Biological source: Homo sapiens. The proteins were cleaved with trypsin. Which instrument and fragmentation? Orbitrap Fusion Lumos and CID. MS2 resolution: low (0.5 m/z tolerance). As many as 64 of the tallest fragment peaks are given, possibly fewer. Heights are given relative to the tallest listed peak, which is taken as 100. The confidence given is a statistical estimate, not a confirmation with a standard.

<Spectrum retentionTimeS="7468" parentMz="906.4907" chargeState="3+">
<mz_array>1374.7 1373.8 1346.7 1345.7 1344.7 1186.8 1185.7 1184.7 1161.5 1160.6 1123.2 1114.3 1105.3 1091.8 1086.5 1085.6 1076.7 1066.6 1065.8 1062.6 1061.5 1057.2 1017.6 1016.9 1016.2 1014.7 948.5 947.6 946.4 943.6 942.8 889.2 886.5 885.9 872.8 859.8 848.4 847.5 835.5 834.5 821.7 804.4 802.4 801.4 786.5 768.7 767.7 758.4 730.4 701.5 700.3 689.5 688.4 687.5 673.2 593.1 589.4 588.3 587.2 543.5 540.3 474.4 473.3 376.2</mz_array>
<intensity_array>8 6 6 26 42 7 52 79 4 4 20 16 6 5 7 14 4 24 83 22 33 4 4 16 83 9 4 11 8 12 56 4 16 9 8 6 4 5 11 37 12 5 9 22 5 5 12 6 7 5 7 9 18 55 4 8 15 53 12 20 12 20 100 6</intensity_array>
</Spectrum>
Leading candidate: [+229.1629]-GQLTTAVNAVC[+57.0215]PEAELFVDPK[+229.1629] (0.99)
Modified residues: a TMT 6/10/11-plex tag on the N-terminus, carbamidomethylation on C11 and a TMT 6/10/11-plex tag on K21; Calculated mass: 2716.4511 Da; Error: -0.3 ppm; Backbone bonds with an ion: 13 of 20; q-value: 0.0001; Protein match: Probable ATP-dependent RNA helicase DHX37 (DHX37, Q8IY37); Protein positions: 893-913; Observed mass: 2716.450 Da
Annotation:
376.2  y(1)
473.3  y(2)
588.3  y(3)
834.5  y(5)
947.6  y(6)
1076.7  y(7)
1373.8  y(10)
767.7  y(11)++
730.4  b(5)
801.4  b(6)
1014.7  b(8)
1085.6  b(9)
543.5  b(9)++
1184.7  b(10)
593.1  b(10)++
1344.7  b(11)
821.7  b(14)++
885.9  b(15)++
942.8  b(16)++
1016.2  b(17)++
1065.8  b(18)++
1123.2  b(19)++
758.4  y(11)-H2O++
1114.3  b(19)-H2O++
687.5  y(4) or y(10)++
474.4  y(2) isotope
589.4  y(3) isotope
802.4  b(6) isotope
835.5  y(5) isotope
948.5  y(6) isotope
1185.7  b(10) isotope
1345.7  b(11) isotope